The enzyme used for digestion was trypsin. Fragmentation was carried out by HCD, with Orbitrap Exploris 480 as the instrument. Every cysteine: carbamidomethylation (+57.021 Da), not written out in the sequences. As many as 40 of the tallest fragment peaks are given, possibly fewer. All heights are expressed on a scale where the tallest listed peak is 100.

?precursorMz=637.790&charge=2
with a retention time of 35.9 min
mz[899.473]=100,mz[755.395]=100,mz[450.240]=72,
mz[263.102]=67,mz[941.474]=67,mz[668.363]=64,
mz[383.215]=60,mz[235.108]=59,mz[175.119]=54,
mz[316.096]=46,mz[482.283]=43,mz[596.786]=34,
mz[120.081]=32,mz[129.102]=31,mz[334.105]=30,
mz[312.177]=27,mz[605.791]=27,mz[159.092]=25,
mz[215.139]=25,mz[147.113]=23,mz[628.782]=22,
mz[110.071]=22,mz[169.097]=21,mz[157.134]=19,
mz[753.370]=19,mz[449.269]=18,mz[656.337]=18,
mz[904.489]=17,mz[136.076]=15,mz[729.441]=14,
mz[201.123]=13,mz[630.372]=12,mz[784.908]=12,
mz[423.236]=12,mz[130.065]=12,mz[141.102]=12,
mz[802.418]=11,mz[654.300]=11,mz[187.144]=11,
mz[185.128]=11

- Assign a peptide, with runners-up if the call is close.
  1. EGM[Oxidation]WSWVAHR, confident

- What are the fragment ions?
  110.071 imm H; 159.092 imm W; 175.119 y(1); 312.177 y(2); 316.096 b(3)-18; 334.105 b(3); 383.215 y(3); 482.283 y(4); 605.791 prec-64^2+; 628.782 prec-18^2+; 668.363 y(5); 755.395 y(6); 941.474 y(7)